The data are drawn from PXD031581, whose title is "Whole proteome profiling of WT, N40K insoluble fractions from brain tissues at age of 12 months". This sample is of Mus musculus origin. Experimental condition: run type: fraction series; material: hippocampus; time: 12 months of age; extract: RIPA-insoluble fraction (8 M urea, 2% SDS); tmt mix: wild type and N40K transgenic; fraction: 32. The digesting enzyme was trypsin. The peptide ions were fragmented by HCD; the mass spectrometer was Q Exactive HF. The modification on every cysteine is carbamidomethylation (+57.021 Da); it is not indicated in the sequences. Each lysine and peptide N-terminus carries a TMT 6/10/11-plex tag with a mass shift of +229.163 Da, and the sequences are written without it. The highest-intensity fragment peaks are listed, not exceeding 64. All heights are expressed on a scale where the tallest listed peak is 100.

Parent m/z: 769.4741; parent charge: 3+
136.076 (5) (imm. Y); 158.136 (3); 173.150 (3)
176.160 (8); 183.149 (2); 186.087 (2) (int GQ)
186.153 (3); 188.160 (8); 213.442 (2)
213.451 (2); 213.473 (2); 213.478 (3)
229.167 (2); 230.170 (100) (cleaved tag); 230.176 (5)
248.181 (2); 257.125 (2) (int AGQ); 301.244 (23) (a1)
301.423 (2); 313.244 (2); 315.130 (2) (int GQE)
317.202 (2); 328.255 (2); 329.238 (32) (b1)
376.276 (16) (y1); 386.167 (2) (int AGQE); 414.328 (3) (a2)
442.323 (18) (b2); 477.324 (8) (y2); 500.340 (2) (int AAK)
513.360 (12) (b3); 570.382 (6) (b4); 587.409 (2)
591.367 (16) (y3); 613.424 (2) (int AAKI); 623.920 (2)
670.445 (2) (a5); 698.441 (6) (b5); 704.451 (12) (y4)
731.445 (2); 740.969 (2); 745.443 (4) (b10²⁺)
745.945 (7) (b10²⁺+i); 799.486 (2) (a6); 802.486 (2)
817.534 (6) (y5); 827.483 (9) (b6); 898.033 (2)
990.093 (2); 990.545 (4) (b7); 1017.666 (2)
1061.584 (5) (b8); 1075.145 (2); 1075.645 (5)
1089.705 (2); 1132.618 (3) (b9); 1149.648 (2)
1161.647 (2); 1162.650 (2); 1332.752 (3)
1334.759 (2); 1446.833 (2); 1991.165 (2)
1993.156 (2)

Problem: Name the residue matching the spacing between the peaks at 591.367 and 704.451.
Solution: The gap equals 113.084 and corresponds to leucine or isoleucine (L/I), which has a residue mass of 113.084.

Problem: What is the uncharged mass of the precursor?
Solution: 2305.400 Da, found by subtracting 1.00728 from the m/z and multiplying the difference by 3.

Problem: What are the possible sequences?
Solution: VLAGQEYAAKIINTK
ID confidence: 99%